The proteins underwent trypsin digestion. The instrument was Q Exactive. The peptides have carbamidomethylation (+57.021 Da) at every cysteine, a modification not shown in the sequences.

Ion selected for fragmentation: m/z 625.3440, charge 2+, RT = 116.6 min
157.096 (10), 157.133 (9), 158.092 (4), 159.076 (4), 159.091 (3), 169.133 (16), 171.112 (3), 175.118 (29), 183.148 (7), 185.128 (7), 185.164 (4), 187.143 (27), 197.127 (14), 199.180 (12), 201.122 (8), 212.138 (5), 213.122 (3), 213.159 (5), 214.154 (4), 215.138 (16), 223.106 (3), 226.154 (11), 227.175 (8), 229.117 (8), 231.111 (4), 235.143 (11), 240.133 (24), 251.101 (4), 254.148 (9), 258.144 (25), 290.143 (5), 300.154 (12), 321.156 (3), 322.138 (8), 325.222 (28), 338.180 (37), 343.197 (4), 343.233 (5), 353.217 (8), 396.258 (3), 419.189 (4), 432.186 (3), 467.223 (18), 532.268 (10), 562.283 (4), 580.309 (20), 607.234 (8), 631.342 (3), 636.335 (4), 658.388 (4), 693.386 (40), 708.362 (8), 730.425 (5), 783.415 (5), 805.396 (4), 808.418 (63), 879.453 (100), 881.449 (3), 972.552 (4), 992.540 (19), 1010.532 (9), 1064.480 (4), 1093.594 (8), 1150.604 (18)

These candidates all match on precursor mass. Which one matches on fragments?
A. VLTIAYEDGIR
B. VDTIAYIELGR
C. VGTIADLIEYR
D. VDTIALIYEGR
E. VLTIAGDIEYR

Answer C: VGTIADLIEYR. Matched b and y ions per candidate: 3 for A, 2 for B, 12 for C, 2 for D and 6 for E.

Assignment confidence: firm
Identified fragments: 157.096 [b2], 157.133 [int. IA-CO], 158.092 [y1-NH3], 159.076 [int. GT], 175.118 [y1], 185.128 [int. IA], 187.143 [int. TI-CO], 197.127 [int. TI-H2O], 199.180 [int. LI-CO], 201.122 [int. DL-CO], 215.138 [int. TI], 227.175 [int. LI], 229.117 [int. DL], 240.133 [b3-H2O], 258.144 [b3], 300.154 [int. IAD], 321.156 [y2-NH3], 338.180 [y2], 343.197 [int. GTIA], 353.217 [b4-H2O], 467.223 [y3], 580.309 [y4], 693.386 [y5], 808.418 [y6], 879.453 [y7], 992.540 [y8], 1093.594 [y9], 1150.604 [y10]